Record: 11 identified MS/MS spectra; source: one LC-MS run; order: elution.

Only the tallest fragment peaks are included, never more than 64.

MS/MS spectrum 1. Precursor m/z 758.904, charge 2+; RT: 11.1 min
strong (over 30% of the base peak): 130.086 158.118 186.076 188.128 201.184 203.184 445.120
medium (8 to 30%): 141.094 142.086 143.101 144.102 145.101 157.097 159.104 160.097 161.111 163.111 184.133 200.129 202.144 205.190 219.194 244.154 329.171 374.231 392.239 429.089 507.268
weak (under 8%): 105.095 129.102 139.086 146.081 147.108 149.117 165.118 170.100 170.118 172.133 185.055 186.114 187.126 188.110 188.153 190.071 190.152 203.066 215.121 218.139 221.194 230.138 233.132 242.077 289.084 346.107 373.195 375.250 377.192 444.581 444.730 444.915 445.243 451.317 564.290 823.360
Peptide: [iTRAQ8plex]-SDGGSDSGVK[iTRAQ8plex] (0.90)
Mods: an iTRAQ 8-plex tag on the N-terminus and an iTRAQ 8-plex tag on K10; Bonds covered: 5 of 9; Protein match: Neuron navigator 2 (Nav2, A0ABK0KW69); Precursor neutral mass: 1515.793 Da; Stretches of unproven order: G4-D6, S7-V9
Annotated peaks: 392.239 = b1+; 451.317 = y1+; 507.268 = b2+; 564.290 = b3+; 823.360 = b6+

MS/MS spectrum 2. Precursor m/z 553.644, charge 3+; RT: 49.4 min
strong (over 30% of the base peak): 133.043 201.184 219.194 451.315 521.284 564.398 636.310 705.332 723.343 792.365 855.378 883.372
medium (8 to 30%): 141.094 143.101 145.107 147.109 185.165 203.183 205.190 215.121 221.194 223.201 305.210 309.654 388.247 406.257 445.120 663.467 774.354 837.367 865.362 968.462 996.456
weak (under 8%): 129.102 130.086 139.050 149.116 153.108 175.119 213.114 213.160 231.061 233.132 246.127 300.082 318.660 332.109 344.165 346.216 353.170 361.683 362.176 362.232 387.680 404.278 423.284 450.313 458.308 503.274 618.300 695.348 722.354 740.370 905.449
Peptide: [iTRAQ8plex]-TDDSC[Carbamidomethyl]IVLK[iTRAQ8plex] (0.99)
Mods: an iTRAQ 8-plex tag on the N-terminus, carbamidomethylation on C5 and an iTRAQ 8-plex tag on K9; Bonds covered: 8 of 8; Precursor neutral mass: 1657.910 Da; Stretches of unproven order: none
Annotated peaks: 133.043 = immonium C(cam); 185.165 = int IV-CO; 213.160 = int IV; 231.061 = int DD; 305.210 = tag ion; 406.257 = b1+; 451.315 = y1+; 503.274 = b2-H2O+; 521.284 = b2+; 564.398 = y2+; 618.300 = b3-H2O+; 636.310 = b3+; 663.467 = y3+; 695.348 = a4+; 705.332 = b4-H2O+; 723.343 = b4+; 855.378 = a5+; 865.362 = b5-H2O+; 883.372 = b5+; 968.462 = a6+; 996.456 = b6+

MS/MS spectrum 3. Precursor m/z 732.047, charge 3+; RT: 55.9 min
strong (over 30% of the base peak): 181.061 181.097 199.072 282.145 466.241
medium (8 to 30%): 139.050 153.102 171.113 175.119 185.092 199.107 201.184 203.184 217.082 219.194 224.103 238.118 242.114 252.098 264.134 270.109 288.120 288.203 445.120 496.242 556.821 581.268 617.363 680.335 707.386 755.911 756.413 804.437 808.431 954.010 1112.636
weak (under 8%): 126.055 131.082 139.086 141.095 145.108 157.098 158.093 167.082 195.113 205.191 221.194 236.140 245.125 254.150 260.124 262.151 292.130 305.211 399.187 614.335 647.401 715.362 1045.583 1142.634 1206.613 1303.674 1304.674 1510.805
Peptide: [Acetyl]-SSAPTTPPSVDK[iTRAQ8plex]VDGFSR (0.99)
Mods: acetylation on the N-terminus and an iTRAQ 8-plex tag on K12; Bonds covered: 12 of 17; Protein match: Serine/threonine-protein phosphatase 2A 56 kDa regulatory subunit (Ppp2r5e, A0ABK0LBC2); Precursor neutral mass: 2193.119 Da; Stretches of unproven order: S1-S2, P4-T6, S9-V10, G15-F16
Annotated peaks: 157.098 = int PS-CO; 158.093 = y1-NH3+; 167.082 = int PS-H2O; 171.113 = int PT-CO; 175.119 = y1+; 181.097 = int PT-H2O; 185.092 = int PS; 195.113 = int PP; 199.072 = b2-H2O+; 199.107 = int PT; 217.082 = b2+; 245.125 = y2-NH3+; 260.124 = a3+; 262.151 = y2+; 264.134 = int PPS-H2O; 270.109 = b3-H2O+; 282.145 = int PPS; 288.120 = b3+; 292.130 = int GFS; 305.211 = tag ion; 399.187 = int PSVD; 466.241 = y4+; 496.242 = int PPSVD; 556.821 = y7++; 581.268 = y5+; 614.335 = y8++; 647.401 = int VDK[iTRAQ8plex]; 680.335 = y6+; 707.386 = y10++; 755.911 = y11++; 756.413 = y11++ 13C; 804.437 = y12++; 954.010 = y15++; 1112.636 = y7+; 1510.805 = y11+

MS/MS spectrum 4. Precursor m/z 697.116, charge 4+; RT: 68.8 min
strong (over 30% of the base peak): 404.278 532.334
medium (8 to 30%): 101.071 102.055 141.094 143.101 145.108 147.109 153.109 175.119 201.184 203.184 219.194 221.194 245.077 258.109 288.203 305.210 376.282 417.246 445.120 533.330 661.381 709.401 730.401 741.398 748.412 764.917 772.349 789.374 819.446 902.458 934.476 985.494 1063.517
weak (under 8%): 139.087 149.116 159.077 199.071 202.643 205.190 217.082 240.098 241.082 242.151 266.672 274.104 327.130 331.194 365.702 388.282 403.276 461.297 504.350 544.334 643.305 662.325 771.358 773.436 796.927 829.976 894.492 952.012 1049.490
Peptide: [iTRAQ8plex]-VQESADELQK[iTRAQ8plex]M[Oxidation]LQEDELR (0.99)
Mods: an iTRAQ 8-plex tag on the N-terminus, an iTRAQ 8-plex tag on K10 and oxidation on M11; Bonds covered: 14 of 17; Protein match: ADP-ribosylation factor 5 (Arf5, P84083); Precursor neutral mass: 2784.435 Da; Stretches of unproven order: L8-Q9, Q13-D15
Annotated peaks: 101.071 = immonium Q; 102.055 = immonium E; 159.077 = int SA; 175.119 = y1+; 199.071 = int ES-H2O; 217.082 = int ES; 240.098 = int QE-H2O; 242.151 = int LQ; 245.077 = int DE; 258.109 = int QE; 274.104 = int SAD; 288.203 = y2+; 305.210 = tag ion; 376.282 = a1+; 404.278 = b1+; 417.246 = y3+; 504.350 = a2+; 532.334 = b2+; 533.330 = b2+ 13C; 643.305 = y5-H2O+; 661.381 = b3+; 709.401 = y9-CH4SO++; 730.401 = b4-H2O+; 741.398 = y9++; 748.412 = b4+; 771.358 = y6-H2O+; 772.349 = y6-NH3+; 789.374 = y6+; 819.446 = b5+; 902.458 = y7+; 934.476 = b6+; 985.494 = y8-CH4SO+; 1049.490 = y8+; 1063.517 = b7+

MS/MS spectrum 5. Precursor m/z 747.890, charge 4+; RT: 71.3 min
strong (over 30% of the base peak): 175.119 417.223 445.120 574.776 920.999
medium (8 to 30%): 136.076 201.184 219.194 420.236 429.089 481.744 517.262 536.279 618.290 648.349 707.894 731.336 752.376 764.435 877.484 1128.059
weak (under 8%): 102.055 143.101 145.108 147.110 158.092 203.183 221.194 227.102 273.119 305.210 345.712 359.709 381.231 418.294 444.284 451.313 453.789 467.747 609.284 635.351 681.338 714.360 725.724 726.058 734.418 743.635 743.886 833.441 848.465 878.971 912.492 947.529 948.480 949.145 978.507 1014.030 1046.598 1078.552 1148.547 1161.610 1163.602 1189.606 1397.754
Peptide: [iTRAQ8plex]-RAGEDEADSPELPRDVVNVVFVDR (0.99)
Mods: an iTRAQ 8-plex tag on the N-terminus; Bonds covered: 16 of 23; Protein match: Ferredoxin-2, mitochondrial (Fdx2, A6JNN6); Precursor neutral mass: 2987.531 Da; Stretches of unproven order: R1-E4, P10-E11, P13-R14, F21-D23
Annotated peaks: 102.055 = immonium E; 158.092 = y1-NH3+; 175.119 = y1+; 227.102 = int PE; 273.119 = y2-NH3+; 305.210 = tag ion; 359.709 = b4++; 417.223 = b5++; 481.744 = b6++; 517.262 = b7++; 536.279 = y4+; 574.776 = b8++; 609.284 = b9-H2O++; 618.290 = b9++; 635.351 = y5+; 681.338 = b16+++; 707.894 = y12++; 714.360 = b17+++; 731.336 = b11++; 734.418 = y6+; 743.635 = p-NH3++++; 743.886 = p-NH3++++ 13C; 752.376 = b18+++; 764.435 = y13++; 833.441 = b5+; 848.465 = y7+; 877.484 = y15++; 912.492 = y16-NH3++; 920.999 = y16++; 947.529 = y8+; 978.507 = y17++; 1014.030 = y18++; 1046.598 = y9+; 1078.552 = y19++; 1128.059 = b18++; 1148.547 = b8+; 1161.610 = y10+; 1397.754 = y12-NH3+

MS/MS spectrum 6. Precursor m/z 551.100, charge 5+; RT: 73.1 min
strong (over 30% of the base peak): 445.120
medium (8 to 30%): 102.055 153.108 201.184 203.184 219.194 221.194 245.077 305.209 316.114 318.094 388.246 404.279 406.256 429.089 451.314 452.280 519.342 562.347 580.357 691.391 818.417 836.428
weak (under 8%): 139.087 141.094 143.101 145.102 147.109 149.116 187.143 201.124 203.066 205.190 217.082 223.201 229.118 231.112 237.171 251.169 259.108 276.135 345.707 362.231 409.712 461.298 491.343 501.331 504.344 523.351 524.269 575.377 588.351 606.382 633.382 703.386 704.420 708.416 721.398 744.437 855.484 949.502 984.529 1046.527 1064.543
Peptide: [iTRAQ8plex]-TLSDDLDEAAK[iTRAQ8plex]EFQEK[iTRAQ8plex] (0.99)
Mods: an iTRAQ 8-plex tag on the N-terminus, an iTRAQ 8-plex tag on K11 and an iTRAQ 8-plex tag on K16; Bonds covered: 13 of 15; Protein match: RNA cytidine acetyltransferase (Nat10, A6HNS0); Precursor neutral mass: 2750.464 Da; Stretches of unproven order: E8-A9, A10-K11
Annotated peaks: 102.055 = immonium E; 305.209 = tag ion; 316.114 = int DEA; 318.094 = int SDD; 345.707 = y3-H2O++; 406.256 = b1+; 451.314 = y1+; 491.343 = a2+; 501.331 = b2-H2O+; 519.342 = b2+; 562.347 = y2-H2O+; 575.377 = int AAK[iTRAQ8plex]; 580.357 = y2+; 606.382 = b3+; 633.382 = int AK[iTRAQ8plex]E; 691.391 = y3-NH3+; 703.386 = b4-H2O+; 704.420 = int EAAK[iTRAQ8plex]; 708.416 = y3+; 721.398 = b4+; 744.437 = y7++; 818.417 = b5-H2O+; 836.428 = b5+; 855.484 = y4+; 949.502 = b6+; 984.529 = y5+; 1046.527 = b7-H2O+; 1064.543 = b7+

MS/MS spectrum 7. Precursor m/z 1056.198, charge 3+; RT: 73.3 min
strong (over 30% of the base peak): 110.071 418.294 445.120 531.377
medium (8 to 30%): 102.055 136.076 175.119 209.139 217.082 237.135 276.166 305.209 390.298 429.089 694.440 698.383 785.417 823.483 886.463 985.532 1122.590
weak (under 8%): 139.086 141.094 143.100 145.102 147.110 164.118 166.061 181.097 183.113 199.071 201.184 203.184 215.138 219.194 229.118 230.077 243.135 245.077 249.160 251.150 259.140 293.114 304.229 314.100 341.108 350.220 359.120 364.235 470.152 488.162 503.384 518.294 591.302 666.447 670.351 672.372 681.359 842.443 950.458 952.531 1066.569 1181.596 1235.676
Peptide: [iTRAQ8plex]-ILYEENDESEVEIIHVTSPM[Oxidation]LETR (0.90)
Mods: an iTRAQ 8-plex tag on the N-terminus and oxidation on M20; Bonds covered: 11 of 23; Protein match: dipeptidyl-peptidase IV (Dpp8, A6J5D8); Precursor neutral mass: 3165.572 Da; Stretches of unproven order: E8-V16, T17-M20, L21-E22
Annotated peaks: 102.055 = immonium E; 110.071 = immonium H; 136.076 = immonium Y; 175.119 = y1+; 259.140 = y2-NH3+; 276.166 = y2+; 305.209 = tag ion; 341.108 = int END-H2O; 350.220 = int IHV; 359.120 = int END; 364.235 = int IIH; 390.298 = a1+; 418.294 = b1+; 488.162 = int EEND; 503.384 = a2+; 518.294 = y4+; 531.377 = b2+; 666.447 = a3+; 694.440 = b3+; 698.383 = y6-CH4SO+; 785.417 = y7-CH4SO+; 823.483 = b4+; 886.463 = y8-CH4SO+; 950.458 = y8+; 952.531 = b5+; 985.532 = y9-CH4SO+; 1066.569 = b6+; 1122.590 = y10-CH4SO+; 1181.596 = b7+; 1235.676 = y11-CH4SO+

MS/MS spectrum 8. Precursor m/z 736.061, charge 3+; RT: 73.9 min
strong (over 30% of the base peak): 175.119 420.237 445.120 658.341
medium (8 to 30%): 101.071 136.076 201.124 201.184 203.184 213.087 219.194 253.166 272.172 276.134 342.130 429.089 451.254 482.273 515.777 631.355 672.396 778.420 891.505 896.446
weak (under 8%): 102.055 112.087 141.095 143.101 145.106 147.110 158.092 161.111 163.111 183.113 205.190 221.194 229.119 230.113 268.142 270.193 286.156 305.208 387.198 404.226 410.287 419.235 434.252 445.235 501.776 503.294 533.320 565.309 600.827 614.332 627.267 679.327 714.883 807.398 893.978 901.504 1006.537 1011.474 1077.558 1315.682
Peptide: [iTRAQ8plex]-DLRPDEVADLFQVTQR (0.99)
Mods: an iTRAQ 8-plex tag on the N-terminus; Bonds covered: 12 of 15; Protein match: Bis(5'-adenosyl)-triphosphatase (Fhit, Q9JIX3); Precursor neutral mass: 2205.161 Da; Stretches of unproven order: R3-D5, T14-Q15
Annotated peaks: 101.071 = immonium Q; 102.055 = immonium E; 112.087 = immonium R-NH3; 158.092 = y1-NH3+; 175.119 = y1+; 183.113 = int VT-H2O; 201.124 = int VT; 213.087 = int PD; 229.119 = int EV; 230.113 = int TQ; 270.193 = int LR; 276.134 = int FQ; 286.156 = y2-NH3+; 305.208 = tag ion; 342.130 = int PDE; 387.198 = y3-NH3+; 404.226 = y3+; 420.237 = b1+; 451.254 = b5++; 482.273 = int LRPD; 503.294 = y4+; 515.777 = b6++; 533.320 = b2+; 565.309 = b7++; 600.827 = b8++; 614.332 = y5-NH3+; 627.267 = int PDEVAD; 631.355 = y5+; 658.341 = b9++; 672.396 = b3-NH3+; 714.883 = b10++; 778.420 = y6+; 891.505 = y7+; 893.978 = y15++; 901.504 = b5+; 1006.537 = y8+; 1077.558 = y9+; 1315.682 = b9+

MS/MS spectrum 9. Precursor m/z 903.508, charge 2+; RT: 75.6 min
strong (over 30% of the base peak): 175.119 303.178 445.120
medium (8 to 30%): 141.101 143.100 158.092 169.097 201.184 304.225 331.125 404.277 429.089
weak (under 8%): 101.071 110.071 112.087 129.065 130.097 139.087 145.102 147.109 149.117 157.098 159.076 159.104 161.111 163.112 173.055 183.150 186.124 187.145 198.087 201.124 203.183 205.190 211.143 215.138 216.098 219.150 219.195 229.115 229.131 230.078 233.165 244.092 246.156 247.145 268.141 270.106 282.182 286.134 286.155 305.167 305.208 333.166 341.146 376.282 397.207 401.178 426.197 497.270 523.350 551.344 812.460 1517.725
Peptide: [iTRAQ8plex]-VFLTGGDLPALDGAR (0.90)
Mods: an iTRAQ 8-plex tag on the N-terminus; Bonds covered: 6 of 14; Precursor neutral mass: 1805.001 Da; Stretches of unproven order: L3-D7, L8-D12
Annotated peaks: 112.087 = immonium R-NH3; 158.092 = y1-NH3+; 175.119 = y1+; 198.087 = int TGG-H2O; 216.098 = int TGG; 229.131 = y2-NH3+; 230.078 = int GGD; 244.092 = int DGA; 246.156 = y2+; 282.182 = int LPA; 286.155 = y3-NH3+; 303.178 = y3+; 305.208 = tag ion; 331.125 = int TGGD; 376.282 = a1+; 397.207 = int DLPA; 401.178 = y4-NH3+; 404.277 = b1+; 523.350 = a2+; 551.344 = b2+; 812.460 = y8+

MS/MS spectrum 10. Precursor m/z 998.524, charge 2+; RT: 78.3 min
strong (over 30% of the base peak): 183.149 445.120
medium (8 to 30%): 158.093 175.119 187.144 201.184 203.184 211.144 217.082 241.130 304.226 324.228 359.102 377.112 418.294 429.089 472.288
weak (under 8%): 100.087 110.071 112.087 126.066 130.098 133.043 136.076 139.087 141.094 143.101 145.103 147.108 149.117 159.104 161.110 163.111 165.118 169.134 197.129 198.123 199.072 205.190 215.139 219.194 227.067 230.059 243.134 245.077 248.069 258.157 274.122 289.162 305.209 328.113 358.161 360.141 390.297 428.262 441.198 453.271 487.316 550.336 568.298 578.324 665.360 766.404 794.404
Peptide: [iTRAQ8plex]-LC[Carbamidomethyl]SEVPILEDTLM[Oxidation]R (0.90)
Mods: an iTRAQ 8-plex tag on the N-terminus, carbamidomethylation on C2 and oxidation on M13; Bonds covered: 5 of 13; Precursor neutral mass: 1995.033 Da; Stretches of unproven order: V5-M13
Annotated peaks: 112.087 = immonium R-NH3; 133.043 = immonium C(cam); 158.093 = y1-NH3+; 175.119 = y1+; 258.157 = y2-CH4SO+; 305.209 = tag ion; 390.297 = a1+; 418.294 = b1+; 472.288 = y4-CH4SO+; 550.336 = a2+; 578.324 = b2+; 665.360 = b3+; 766.404 = a4+; 794.404 = b4+

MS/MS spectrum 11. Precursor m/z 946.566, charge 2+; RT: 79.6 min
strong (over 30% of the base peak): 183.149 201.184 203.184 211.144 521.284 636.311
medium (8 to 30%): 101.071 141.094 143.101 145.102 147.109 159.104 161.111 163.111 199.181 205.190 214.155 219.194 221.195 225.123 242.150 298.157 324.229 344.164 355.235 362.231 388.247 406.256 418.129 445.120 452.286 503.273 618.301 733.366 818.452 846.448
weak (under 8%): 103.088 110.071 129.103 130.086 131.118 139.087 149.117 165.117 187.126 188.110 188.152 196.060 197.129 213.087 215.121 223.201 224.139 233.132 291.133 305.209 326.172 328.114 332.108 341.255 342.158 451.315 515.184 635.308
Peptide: [iTRAQ8plex]-TDDPLLQLLQK[iTRAQ8plex] (0.99)
Mods: an iTRAQ 8-plex tag on the N-terminus and an iTRAQ 8-plex tag on K11; Bonds covered: 6 of 10; Protein match: m7GpppX diphosphatase (Dcps, Q8K4F7); Precursor neutral mass: 1891.117 Da; Stretches of unproven order: L6-Q10
Annotated peaks: 101.071 = immonium Q; 305.209 = tag ion; 324.229 = int PLL; 326.172 = int DPL; 328.114 = int DDP; 355.235 = int LLQ; 406.256 = b1+; 451.315 = y1+; 452.286 = int PLLQ; 503.273 = b2-H2O+; 521.284 = b2+; 618.301 = b3-H2O+; 636.311 = b3+; 733.366 = b4+; 818.452 = a5+; 846.448 = b5+

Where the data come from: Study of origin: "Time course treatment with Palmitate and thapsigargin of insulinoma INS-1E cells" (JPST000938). Sample species: Rattus rattus. Sample details: material: INS-1E insulinoma cells; strain: INS-1E. Enzyme: trypsin. Mass spectrometer: LTQ Orbitrap Velos. Fragmentation method: HCD.